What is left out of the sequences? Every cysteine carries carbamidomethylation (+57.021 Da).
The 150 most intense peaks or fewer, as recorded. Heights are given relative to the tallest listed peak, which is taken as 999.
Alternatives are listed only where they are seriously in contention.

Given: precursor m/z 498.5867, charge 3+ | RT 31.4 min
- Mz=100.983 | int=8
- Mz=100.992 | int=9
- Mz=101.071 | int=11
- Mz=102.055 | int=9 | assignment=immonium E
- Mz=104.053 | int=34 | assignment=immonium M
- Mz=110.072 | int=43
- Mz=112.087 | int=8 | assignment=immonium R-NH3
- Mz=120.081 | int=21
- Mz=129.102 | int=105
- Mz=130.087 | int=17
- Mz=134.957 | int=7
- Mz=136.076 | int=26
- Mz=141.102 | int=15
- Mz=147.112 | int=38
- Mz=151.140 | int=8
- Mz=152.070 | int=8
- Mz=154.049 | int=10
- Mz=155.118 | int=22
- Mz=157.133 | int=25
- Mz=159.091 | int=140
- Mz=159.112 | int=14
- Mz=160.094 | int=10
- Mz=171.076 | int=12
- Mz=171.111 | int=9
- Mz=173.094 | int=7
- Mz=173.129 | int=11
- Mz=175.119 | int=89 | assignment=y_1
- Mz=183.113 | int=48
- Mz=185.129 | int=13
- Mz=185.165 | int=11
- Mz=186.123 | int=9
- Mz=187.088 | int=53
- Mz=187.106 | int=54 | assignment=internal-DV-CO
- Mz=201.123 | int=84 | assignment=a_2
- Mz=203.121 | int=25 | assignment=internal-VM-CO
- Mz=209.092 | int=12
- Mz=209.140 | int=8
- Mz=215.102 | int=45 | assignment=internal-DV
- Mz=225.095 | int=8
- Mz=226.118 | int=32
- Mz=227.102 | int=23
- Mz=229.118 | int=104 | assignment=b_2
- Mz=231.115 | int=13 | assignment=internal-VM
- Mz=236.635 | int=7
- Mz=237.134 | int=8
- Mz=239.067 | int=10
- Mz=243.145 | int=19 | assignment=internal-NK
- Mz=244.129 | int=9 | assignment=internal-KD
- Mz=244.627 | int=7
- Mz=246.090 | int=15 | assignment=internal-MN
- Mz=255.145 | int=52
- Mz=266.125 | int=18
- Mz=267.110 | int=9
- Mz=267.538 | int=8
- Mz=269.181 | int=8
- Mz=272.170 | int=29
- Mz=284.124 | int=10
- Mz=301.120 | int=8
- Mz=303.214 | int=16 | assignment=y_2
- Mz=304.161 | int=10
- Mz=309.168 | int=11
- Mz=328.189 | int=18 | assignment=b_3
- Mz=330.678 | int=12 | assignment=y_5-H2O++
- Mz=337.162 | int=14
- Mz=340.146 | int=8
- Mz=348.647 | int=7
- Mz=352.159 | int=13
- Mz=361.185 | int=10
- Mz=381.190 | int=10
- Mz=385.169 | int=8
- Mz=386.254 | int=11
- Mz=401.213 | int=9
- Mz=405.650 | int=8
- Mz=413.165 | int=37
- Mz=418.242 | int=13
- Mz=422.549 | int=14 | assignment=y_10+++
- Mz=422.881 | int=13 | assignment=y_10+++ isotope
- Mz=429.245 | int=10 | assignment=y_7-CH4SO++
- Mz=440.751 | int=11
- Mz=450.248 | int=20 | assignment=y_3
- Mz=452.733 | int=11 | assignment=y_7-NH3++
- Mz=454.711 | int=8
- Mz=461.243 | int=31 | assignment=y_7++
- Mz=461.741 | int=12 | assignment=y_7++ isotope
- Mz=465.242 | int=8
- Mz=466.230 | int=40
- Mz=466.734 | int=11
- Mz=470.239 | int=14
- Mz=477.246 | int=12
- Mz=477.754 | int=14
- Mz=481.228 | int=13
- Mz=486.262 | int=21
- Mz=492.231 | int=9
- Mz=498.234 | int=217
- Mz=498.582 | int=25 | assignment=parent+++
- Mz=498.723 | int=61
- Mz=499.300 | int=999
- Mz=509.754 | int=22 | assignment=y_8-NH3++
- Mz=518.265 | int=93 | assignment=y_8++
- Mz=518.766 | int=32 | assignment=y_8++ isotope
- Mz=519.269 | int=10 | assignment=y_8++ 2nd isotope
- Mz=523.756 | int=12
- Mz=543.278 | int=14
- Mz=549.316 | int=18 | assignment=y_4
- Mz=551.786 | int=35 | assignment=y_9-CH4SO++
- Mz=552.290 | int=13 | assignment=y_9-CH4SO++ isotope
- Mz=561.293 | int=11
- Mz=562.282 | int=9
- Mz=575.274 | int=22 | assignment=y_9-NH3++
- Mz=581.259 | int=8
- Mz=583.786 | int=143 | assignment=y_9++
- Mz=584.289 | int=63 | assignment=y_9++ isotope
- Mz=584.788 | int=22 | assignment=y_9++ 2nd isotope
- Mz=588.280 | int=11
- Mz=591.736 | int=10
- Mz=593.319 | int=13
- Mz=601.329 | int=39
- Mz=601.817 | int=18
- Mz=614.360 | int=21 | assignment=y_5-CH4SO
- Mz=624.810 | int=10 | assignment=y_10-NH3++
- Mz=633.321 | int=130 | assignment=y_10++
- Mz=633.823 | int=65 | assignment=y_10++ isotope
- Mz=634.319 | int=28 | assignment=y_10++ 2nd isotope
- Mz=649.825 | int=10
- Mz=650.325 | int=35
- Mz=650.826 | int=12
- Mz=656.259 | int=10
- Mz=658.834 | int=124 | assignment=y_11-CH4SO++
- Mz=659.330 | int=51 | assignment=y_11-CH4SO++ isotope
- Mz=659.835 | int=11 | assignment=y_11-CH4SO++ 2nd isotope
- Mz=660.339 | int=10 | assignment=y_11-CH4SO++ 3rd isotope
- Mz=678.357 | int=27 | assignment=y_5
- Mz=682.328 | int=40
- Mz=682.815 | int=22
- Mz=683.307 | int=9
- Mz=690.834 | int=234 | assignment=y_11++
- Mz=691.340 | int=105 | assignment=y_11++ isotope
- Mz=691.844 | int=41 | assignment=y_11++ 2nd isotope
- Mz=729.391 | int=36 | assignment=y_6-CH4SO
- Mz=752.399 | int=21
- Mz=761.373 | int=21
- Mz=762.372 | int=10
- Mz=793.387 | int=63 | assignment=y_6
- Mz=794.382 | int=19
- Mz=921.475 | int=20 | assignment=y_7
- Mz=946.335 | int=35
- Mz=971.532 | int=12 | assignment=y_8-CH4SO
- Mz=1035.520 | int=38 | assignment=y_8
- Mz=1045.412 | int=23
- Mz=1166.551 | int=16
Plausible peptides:
* IDVMNKDEVM[+15.9949]KR (99%)
Monoisotopic mass: 1492.7378 Da | Share of listed intensity explained: 42% | Precursor neutral mass: 1492.738 Da | Order taken from the database: none

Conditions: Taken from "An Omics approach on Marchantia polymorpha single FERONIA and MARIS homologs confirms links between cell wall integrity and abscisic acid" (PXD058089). The sample was taken from Marchantia polymorpha. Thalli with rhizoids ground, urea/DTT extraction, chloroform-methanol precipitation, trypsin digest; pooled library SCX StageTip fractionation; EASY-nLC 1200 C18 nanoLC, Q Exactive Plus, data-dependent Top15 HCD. Conditions of this sample: run type: fraction series; material: thallus with rhizoids; pooled conditions: Tak-1, Tak-2, Mpfer-1, Mpmri-1; extract: strong cation exchange fractionation; fraction: SCX fraction 8. The enzyme used for digestion was trypsin. Instrument and fragmentation method: Q Exactive Plus, HCD.